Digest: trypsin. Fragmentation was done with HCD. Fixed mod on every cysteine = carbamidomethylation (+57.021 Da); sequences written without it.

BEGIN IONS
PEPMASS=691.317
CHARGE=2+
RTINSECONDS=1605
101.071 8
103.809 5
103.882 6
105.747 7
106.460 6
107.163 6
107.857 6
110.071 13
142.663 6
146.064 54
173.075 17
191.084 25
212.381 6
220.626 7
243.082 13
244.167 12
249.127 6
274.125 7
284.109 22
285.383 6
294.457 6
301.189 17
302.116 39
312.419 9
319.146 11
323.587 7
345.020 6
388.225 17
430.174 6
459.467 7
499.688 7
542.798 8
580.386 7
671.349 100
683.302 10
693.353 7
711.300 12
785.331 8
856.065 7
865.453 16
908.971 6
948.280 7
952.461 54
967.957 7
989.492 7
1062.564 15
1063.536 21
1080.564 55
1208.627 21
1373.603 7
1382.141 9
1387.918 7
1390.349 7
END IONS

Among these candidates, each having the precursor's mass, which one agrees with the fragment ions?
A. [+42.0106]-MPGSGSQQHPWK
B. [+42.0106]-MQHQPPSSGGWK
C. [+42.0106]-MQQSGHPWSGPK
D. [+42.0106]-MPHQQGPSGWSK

[+42.0106]-MQQSGHPWSGPK, choice C.

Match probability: 99%
Annotated peaks: 671.349 = y6+, 146.064 = a1+, 952.461 = y9+, 302.116 = b2+, 284.109 = b2-H2O+, 301.189 = y3+, 388.225 = y4+, 110.071 = imm. H, 711.300 = b6+, 244.167 = y2+, 101.071 = imm. Q, 274.125 = a2+, 430.174 = b3+